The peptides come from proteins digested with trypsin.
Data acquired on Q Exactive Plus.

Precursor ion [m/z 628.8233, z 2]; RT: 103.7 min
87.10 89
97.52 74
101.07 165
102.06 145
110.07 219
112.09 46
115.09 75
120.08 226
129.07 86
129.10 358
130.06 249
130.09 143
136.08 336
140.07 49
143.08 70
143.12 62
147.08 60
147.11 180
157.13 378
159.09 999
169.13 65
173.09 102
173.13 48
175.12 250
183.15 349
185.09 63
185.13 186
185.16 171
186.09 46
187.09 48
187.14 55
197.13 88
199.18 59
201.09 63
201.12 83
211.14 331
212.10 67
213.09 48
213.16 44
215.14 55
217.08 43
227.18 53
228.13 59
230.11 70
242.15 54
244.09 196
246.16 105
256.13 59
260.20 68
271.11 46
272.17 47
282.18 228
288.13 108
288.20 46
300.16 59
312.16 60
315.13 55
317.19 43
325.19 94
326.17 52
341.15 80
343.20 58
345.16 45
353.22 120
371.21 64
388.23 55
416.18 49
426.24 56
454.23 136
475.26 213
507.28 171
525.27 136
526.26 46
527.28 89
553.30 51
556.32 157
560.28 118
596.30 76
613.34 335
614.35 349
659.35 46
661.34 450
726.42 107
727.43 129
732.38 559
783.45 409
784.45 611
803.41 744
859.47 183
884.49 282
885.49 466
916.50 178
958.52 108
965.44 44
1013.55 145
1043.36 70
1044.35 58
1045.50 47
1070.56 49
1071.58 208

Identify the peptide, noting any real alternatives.
AGDPLAAWSAAAR
Match confidence: almost certain, 99%
Close rivals: none found

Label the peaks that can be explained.
y1 +R = 175.12, y2 +A = 246.16, y3 +A = 317.19, y4 +A = 388.23, y5 +S = 475.26, y6 +W = 661.34, y7 +A = 732.38, y8 +A = 803.41, y9 +L = 916.50, y10 +P = 1013.55, y10(2+) = 507.28, b2 +AG = 129.07, b3 +D = 244.09, b4 +P = 341.15, b5 +L = 454.23, b6 +A = 525.27, b7 +A = 596.30, a2 = 101.07, a5 = 426.24, internal-SAA-18 = 212.10, internal-SAA = 230.11, internal-PLA = 282.18, internal-DPL = 326.17, internal-AWS = 345.16, internal-PLAA = 353.22, imm(R-17) = 112.09, imm(W) = 159.09
Apparently also in the isolation window: ALWTGLGPNVAR, charge 2, m/z 627.85; its peaks: b2 = 185.13, b3 = 371.21, y5 = 556.32, y6 = 613.34, y7 = 726.42, y8 = 783.45, y9 = 884.49